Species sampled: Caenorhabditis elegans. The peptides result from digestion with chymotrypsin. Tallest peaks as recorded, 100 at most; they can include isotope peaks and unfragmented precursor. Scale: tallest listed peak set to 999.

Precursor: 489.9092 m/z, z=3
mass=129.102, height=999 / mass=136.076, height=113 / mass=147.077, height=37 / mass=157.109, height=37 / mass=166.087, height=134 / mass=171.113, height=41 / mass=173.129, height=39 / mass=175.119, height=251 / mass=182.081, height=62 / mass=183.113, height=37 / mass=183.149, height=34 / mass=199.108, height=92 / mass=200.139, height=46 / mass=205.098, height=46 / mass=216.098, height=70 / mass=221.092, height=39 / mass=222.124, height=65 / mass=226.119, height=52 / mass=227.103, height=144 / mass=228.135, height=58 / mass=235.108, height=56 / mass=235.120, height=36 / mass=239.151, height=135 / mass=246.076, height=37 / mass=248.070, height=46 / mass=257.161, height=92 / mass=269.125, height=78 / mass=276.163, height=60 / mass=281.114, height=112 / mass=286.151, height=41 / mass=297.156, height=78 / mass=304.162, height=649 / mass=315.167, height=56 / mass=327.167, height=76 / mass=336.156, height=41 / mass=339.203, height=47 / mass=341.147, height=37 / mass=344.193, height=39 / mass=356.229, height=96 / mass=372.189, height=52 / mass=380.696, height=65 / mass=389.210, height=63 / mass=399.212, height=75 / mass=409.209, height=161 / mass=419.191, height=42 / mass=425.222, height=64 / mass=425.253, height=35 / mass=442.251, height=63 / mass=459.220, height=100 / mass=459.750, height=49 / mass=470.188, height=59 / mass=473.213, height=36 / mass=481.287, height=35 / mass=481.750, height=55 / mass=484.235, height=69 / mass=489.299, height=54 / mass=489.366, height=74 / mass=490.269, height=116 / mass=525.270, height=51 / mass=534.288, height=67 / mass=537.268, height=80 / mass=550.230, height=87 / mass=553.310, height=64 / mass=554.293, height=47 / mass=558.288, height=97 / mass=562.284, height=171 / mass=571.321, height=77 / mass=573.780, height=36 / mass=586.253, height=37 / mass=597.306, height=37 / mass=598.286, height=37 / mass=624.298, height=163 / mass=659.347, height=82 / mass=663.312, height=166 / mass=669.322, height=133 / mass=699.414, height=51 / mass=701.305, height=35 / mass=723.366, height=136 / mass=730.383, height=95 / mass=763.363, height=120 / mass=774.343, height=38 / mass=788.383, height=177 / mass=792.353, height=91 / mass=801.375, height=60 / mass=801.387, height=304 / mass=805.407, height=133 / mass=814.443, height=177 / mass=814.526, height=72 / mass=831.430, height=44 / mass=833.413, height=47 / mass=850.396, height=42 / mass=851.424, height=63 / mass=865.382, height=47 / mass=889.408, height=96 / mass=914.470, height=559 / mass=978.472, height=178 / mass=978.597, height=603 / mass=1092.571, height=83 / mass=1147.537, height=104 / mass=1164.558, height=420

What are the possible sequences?
ERRHPEIMDER (0.99)

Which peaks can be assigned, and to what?
175.119 y_1, 304.162 y_2, 419.191 y_3, 550.230 y_4, 663.312 y_5, 792.353 y_6, 889.408 y_7, 286.151 b_2, 442.251 b_3, 805.407 b_6, 459.750 b_7 2+, 525.270 b_8 2+, 1164.558 b_9, 157.109 y_1-H2O, 774.343 y_6-H2O, 269.125 b_2-NH3, 425.222 b_3-NH3, 562.284 b_4-NH3, 788.383 b_6-NH3, 1147.537 b_9-NH3, 573.780 b_9-H2O 2+, 484.235 p-NH3 3+, 586.253 PEIMD internal